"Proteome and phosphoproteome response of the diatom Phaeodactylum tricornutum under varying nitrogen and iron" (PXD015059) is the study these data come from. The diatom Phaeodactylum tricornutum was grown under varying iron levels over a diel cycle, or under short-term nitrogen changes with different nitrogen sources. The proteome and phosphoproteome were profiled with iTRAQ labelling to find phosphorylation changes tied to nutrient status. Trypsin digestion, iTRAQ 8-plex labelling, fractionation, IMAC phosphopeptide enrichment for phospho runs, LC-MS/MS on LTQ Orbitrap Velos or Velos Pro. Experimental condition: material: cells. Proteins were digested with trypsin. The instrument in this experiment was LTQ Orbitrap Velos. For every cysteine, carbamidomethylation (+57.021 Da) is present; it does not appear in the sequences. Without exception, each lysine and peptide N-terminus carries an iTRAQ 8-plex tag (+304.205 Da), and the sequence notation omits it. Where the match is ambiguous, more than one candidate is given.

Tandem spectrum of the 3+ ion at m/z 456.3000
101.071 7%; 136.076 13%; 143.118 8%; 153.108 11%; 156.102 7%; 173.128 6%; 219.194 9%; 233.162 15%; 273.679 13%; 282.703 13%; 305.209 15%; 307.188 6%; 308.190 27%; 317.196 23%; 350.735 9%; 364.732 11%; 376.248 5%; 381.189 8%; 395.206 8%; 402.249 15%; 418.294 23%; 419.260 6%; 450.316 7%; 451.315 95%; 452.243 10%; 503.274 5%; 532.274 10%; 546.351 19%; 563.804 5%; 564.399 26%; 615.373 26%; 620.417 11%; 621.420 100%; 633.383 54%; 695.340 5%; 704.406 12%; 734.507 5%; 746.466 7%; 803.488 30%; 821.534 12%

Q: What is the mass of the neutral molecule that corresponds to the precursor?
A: 1365.878 Da, found by subtracting 1.00728 from the m/z and multiplying the difference by 3.

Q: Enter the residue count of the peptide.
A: 7 residues.

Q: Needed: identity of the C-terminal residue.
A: K, that is, lysine.

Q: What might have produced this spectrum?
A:
  LQSIGLK | confident

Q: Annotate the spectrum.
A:
101.071 → Imm-Q
282.703 → y2^2+
305.209 → whole tag
418.294 → b1
451.315 → y1
546.351 → b2
564.399 → y2
615.373 → b3-H2O
621.420 → y3
633.383 → b3
734.507 → y4
746.466 → b4
803.488 → b5
821.534 → y5

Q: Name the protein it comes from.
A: G protein beta subunit (PHATRDRAFT_21897, B7G4U5), residues 93 to 99.

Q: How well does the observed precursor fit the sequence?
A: The expected m/z is 456.3008, making the error -1.7 ppm.